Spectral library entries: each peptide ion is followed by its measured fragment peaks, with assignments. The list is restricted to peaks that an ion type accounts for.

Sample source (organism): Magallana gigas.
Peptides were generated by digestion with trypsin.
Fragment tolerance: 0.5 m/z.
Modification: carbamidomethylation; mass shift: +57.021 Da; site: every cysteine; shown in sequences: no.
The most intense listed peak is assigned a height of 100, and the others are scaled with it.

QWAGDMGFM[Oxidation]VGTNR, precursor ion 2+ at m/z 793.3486
447.32, 12 [y4] | 540.21, 8 [b5-H2O] | 541.24, 10 [b5-NH3] | 542.28, 3 [b5-NH3 13C] | 546.34, 10 [y5] | 672.34, 4 [b6-NH3]
693.44, 8 [y6] | 694.38, 3 [y6 13C] | 728.36, 3 [b7-H2O] | 784.31, 100 [p-H2O++] | 840.42, 7 [y7] | 876.45, 5 [b8-NH3]
877.38, 3 [b8-NH3 13C] | 897.46, 23 [y8] | 898.55, 9 [y8 13C] | 1023.37, 6 [b9-NH3] | 1028.48, 17 [y9] | 1029.48, 6 [y9 13C]
1200.53, 6 [y11] | 1271.55, 8 [y12] | 1272.57, 4 [y12 13C]
Posterior probability: 0.99

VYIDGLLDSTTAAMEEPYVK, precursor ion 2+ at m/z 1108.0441
506.26, 70 [y4] | 507.27, 27 [y4 13C] | 635.32, 38 [y5] | 661.35, 21 [b6] | 764.37, 57 [y6] | 765.45, 20 [y6 13C]
774.52, 24 [b7] | 889.46, 21 [b8] | 895.40, 90 [y7] | 896.44, 62 [y7 13C] | 966.43, 100 [y8] | 1037.39, 53 [y9]
1138.49, 40 [y10] | 1231.55, 25 [b12-H2O] | 1232.63, 20 [b12-H2O 13C] | 1239.63, 79 [y11] | 1240.58, 58 [y11 13C] | 1320.66, 30 [b13]
1321.61, 22 [b13 13C] | 1326.59, 40 [y12] | 1441.60, 44 [y13] | 1554.65, 39 [y14] | 1709.76, 30 [b16]
Posterior probability: 0.99

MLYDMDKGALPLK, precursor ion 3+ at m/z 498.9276
217.17, 10 [a2] | 245.21, 5 [b2] | 487.02, 5 [y9++] | 513.34, 3 [b9++] | 544.45, 4 [y10++] | 626.07, 100 [y11++]
682.63, 43 [y12++]
Posterior probability: 0.99